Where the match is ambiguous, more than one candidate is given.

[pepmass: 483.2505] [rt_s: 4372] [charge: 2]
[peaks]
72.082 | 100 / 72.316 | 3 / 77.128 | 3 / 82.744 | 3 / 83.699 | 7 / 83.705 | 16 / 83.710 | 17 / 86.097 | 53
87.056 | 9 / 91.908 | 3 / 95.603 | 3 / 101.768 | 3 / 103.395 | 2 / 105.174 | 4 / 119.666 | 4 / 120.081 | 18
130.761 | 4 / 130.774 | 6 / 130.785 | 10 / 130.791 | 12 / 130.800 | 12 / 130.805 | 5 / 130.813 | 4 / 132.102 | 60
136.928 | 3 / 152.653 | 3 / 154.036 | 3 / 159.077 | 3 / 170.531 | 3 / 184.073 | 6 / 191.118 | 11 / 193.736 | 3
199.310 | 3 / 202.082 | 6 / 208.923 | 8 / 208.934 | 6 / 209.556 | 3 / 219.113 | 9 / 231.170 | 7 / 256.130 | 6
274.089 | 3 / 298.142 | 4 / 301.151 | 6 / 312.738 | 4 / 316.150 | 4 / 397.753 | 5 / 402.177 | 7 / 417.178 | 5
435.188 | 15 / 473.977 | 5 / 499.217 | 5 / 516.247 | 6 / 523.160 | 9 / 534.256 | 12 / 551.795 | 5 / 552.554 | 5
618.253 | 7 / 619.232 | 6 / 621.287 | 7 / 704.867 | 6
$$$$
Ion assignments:
72.082	V immonium
86.097	L/I immonium
87.056	N immonium
120.081	F immonium
132.102	y1
159.077	int(AS)
184.073	int(SN-H2O)
191.118	a2
202.082	int(SN)
219.113	b2
231.170	y2
298.142	int(SEV-H2O)
301.151	int(VSN)
316.150	int(SEV)
417.178	b4-H2O
435.188	b4
516.247	b5-H2O
534.256	b5
621.287	b6
Call: FASEVSNVL
Match confidence: 99%
Other possibilities: n/a
Formula: C43H68N10O15
Calculated mass: 964.4866 Da
Error: -0.1 ppm
Intensity explained: 60%
Stretches of unproven order: F1-A2, S3-E4

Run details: Species of origin: Homo sapiens. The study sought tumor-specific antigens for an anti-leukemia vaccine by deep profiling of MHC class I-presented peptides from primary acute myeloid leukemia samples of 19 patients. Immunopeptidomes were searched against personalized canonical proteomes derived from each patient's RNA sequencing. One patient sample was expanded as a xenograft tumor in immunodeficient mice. Sample conditions: material: leukemic blasts; clinical group: acute myeloid leukemia; extract: MHC class I peptides. No protease digestion was performed before the peptides were measured. Measured on Q Exactive HF.